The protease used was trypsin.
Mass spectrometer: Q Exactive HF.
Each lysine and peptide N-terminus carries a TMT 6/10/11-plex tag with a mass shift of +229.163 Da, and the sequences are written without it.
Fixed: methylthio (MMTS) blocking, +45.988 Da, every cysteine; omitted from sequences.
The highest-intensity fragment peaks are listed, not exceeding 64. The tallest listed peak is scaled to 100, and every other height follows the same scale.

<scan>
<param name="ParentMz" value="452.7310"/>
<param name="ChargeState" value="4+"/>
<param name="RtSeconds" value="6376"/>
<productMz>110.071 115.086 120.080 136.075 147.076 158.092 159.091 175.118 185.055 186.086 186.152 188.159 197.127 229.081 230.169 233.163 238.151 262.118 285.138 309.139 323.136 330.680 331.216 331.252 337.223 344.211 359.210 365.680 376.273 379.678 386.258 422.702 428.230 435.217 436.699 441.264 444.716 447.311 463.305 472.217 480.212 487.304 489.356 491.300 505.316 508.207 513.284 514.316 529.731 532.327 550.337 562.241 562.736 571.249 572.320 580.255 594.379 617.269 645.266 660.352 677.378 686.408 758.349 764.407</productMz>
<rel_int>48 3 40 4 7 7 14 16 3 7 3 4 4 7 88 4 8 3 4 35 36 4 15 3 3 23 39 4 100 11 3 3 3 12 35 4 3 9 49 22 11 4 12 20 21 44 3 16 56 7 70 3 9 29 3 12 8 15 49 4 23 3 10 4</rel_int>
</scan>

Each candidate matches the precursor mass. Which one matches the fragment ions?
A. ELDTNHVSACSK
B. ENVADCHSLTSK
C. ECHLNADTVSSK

C

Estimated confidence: 99%
Annotation: {"376.273": "y1", "230.169": "tag ion", "550.337": "y3", "529.731": "b7²⁺", "463.305": "y2", "645.266": "b3", "110.071": "H immonium", "508.207": "b2", "359.210": "b1", "323.136": "b3²⁺", "436.699": "b5²⁺", "571.249": "b8-H2O²⁺", "472.217": "b6²⁺", "617.269": "a3", "331.216": "a1", "580.255": "b8²⁺", "379.678": "b4²⁺", "480.212": "a2", "758.349": "b4", "158.092": "int NA-CO", "532.327": "y3-H2O", "186.086": "int NA"}